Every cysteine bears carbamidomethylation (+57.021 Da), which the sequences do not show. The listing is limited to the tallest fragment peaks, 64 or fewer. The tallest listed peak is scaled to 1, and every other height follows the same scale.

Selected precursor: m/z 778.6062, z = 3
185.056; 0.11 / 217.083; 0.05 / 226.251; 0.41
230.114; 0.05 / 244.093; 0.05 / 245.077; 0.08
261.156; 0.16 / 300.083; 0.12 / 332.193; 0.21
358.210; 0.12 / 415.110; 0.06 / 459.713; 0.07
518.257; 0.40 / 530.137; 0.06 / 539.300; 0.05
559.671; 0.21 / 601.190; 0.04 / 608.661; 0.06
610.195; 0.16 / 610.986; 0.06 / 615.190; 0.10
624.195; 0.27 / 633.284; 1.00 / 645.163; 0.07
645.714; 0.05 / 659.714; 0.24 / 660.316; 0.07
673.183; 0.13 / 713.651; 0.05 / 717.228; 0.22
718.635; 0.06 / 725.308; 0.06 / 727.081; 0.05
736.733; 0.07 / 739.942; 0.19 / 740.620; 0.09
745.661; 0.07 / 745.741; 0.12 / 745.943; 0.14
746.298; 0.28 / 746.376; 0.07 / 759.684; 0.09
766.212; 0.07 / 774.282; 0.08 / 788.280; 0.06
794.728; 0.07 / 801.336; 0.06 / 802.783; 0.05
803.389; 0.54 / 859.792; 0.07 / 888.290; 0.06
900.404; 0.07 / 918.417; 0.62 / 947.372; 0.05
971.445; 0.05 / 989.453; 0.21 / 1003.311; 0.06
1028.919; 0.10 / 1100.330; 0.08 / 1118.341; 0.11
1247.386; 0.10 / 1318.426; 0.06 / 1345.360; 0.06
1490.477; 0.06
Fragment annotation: 261.156 (y3) | 332.193 (y4) | 518.257 (y6) | 633.284 (y7) | 803.389 (y9) | 918.417 (y10) | 459.713 (y10^2+) | 989.453 (y11) | 608.661 (b10^2+) | 1345.360 (b11) | 673.183 (b11^2+) | 766.212 (b13^2+) | 794.728 (b14^2+) | 900.404 (y10-H2O) | 971.445 (y11-H2O) | 185.056 (b2-H3PO4) | 300.083 (b3-H3PO4) | 415.110 (b4-H3PO4) | 530.137 (b5-H3PO4) | 645.163 (b6-H3PO4) | 888.290 (b8-H3PO4) | 1003.311 (b9-H3PO4) | 1118.341 (b10-H3PO4) | 559.671 (b10-H3PO4^2+) | 1247.386 (b11-H3PO4) | 624.195 (b11-H3PO4^2+) | 1318.426 (b12-H3PO4) | 659.714 (b12-H3PO4^2+) | 717.228 (b13-H3PO4^2+) | 1490.477 (b14-H3PO4) | 745.741 (b14-H3PO4^2+) | 859.792 (b16-H3PO4^2+) | 745.943 (precursor-H3PO4^3+) | 217.083 (int DE-CO) | 244.093 (int ADG) | 245.077 (int DE)
Proposed sequence: DS[Phospho]DDDDKDDDEADGLDGEAGGK
Probability correct: 0.99
Mods: phosphorylation on S2
Calculated monoisotopic mass: 2332.7976 Da
Mass error: -0.4 ppm
Bonds covered: 9 of 21
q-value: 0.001
Organism: Arabidopsis thaliana
Residues the ladder does not order: D1-D10, G17-E18, G20-K22

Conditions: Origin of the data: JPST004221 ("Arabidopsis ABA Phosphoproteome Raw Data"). Derived from Arabidopsis thaliana. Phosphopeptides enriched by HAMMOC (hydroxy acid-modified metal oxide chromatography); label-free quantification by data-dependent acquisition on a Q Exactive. Sample conditions: strain: Col-0; genotype: wild type; material: root; treatment: abscisic acid (ABA); dose: 50 µM; time: 0 min; extract: phosphopeptide enrichment (HAMMOC). The protease here was trypsin. The mass spectrometer used was Q Exactive, with HCD as the fragmentation method.